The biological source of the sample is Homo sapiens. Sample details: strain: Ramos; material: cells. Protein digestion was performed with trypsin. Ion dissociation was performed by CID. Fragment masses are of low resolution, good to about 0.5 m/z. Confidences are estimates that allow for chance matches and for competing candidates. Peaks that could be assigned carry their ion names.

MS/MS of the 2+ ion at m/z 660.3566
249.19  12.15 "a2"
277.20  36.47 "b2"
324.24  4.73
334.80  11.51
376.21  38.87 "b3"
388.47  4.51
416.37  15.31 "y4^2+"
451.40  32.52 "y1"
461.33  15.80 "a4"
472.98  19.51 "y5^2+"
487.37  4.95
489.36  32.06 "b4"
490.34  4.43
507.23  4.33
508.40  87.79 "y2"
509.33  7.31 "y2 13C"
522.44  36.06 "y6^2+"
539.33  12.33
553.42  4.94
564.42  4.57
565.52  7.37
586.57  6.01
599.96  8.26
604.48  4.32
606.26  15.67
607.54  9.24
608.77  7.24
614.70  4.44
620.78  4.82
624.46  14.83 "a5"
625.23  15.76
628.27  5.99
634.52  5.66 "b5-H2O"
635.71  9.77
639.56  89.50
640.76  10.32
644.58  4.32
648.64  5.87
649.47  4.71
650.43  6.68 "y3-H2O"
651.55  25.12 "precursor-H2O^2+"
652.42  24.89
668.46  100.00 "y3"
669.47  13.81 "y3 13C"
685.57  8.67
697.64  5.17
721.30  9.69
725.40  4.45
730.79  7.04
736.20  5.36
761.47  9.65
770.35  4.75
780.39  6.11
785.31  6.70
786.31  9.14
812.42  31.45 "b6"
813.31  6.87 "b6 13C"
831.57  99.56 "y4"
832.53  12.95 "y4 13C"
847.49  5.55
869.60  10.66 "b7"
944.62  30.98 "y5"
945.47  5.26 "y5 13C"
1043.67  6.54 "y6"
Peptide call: FEVLYC(+57.02)GK(+304.21)
Match confidence: 99%
Modified residues: carbamidomethylation on C6 and a TMTpro tag on K8
Molecular formula: C55[13C]7H95N11[15N]2O16S
Precursor error: +5.3 ppm
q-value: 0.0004
From protein: TBC1 domain family member 4 (TBC1D4, O60343)
Position in protein: 202-209
Taxon: Homo sapiens
Precursor neutral mass: 1318.699 Da
Residues the ladder does not order: F1-E2